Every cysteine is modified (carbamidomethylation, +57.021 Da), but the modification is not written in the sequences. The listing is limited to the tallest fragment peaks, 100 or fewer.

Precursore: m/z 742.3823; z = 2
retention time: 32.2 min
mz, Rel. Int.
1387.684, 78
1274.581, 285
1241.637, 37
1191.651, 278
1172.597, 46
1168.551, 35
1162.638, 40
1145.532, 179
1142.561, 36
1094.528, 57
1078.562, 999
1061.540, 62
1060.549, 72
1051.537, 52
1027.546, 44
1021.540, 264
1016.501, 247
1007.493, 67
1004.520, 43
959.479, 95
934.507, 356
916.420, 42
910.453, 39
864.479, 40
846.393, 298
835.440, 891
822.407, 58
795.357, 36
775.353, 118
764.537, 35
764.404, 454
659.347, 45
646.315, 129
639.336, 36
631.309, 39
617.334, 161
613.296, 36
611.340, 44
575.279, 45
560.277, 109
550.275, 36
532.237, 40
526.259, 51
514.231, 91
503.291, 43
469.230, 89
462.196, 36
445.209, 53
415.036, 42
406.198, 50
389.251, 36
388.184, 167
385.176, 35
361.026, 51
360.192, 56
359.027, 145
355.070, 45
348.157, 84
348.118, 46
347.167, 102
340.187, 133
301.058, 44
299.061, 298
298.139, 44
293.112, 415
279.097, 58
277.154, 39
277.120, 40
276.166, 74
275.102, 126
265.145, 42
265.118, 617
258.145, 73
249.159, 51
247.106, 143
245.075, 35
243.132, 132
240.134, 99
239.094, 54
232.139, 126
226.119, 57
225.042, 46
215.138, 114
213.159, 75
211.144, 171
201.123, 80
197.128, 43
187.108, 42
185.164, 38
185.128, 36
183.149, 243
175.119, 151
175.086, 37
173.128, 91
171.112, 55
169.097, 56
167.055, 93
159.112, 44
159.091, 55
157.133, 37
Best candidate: EYLGSVAFNNITR (prob. 0.99)
Mods: none
Neutral mass: 1482.750 Da
Residues the ladder does not order: E1-Y2
Labelled peaks:
175.119 y(1)
276.166 y(2)
389.251 y(3)
503.291 y(4)
617.334 y(5)
764.404 y(6)
835.440 y(7)
934.507 y(8)
1021.540 y(9)
1078.562 y(10)
1191.651 y(11)
293.112 b(2)
406.198 b(3)
1004.520 y(9)-NH3
1060.549 y(10)-H2O
1061.540 y(10)-NH3
275.102 b(2)-H2O
388.184 b(3)-H2O
445.209 b(4)-H2O
532.237 b(5)-H2O
631.309 b(6)-H2O
265.118 a(2)
159.112 int(SV-CO)
169.097 int(SV-H2O)
171.112 int(LG)
187.108 int(SV)
197.128 int(IT-H2O)
215.138 int(IT)
240.134 int(LGS-H2O)
249.159 int(YL-CO)
258.145 int(LGS)
277.154 int(YL)

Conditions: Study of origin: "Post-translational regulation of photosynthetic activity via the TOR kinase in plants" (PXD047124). The sample originates from Nicotiana benthamiana. Experimental condition: material: leaf; treatment: biotin labelling; time: 30 min; extract: streptavidin enrichment of biotinylated proteins. Enzymatic digestion was performed using trypsin. Acquired on Q Exactive with HCD.